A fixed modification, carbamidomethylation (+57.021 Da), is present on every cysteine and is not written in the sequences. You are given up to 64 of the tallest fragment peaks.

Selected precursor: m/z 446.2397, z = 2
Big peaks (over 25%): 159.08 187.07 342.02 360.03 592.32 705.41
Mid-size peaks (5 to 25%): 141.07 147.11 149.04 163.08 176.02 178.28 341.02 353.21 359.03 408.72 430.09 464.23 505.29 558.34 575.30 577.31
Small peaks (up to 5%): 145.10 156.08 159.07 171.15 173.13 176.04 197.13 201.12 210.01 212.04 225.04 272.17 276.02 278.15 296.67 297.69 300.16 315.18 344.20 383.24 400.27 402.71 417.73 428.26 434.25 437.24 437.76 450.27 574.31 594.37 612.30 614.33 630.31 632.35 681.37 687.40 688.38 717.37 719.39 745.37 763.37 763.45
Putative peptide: GELSARMK (prob. 99%)
Mods: none; Theoretical neutral mass: 890.4644 Da; Measured neutral mass: 890.465 Da; Order not shown by the fragments: none
Peaks accounted for: 147.11 y1 | 278.15 y2 | 434.25 y3 | 505.29 y4 | 592.32 y5 | 296.67 y5^2 | 705.41 y6 | 353.21 y6^2 | 417.73 y7^2 | 187.07 b2 | 300.16 b3 | 614.33 b6 | 745.37 b7 | 574.31 y5-H2O | 575.30 y5-NH3 | 687.40 y6-H2O | 688.38 y6-NH3 | 344.20 y6-H2O^2 | 408.72 y7-H2O^2 | 159.08 a2 | 717.37 a7 | 437.24 precursor-H2O^2 | 173.13 internal LS-CO | 201.12 internal LS | 315.18 internal SAR | 428.26 internal LSAR

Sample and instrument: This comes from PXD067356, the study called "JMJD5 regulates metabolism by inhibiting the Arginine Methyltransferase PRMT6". Species listed for the study: Homo sapiens and Mus musculus. Recorded for this sample: genotype: JMJD5 catalytically dead mutant. Proteins were digested with trypsin. How were the spectra acquired? On Orbitrap Fusion Lumos, using HCD.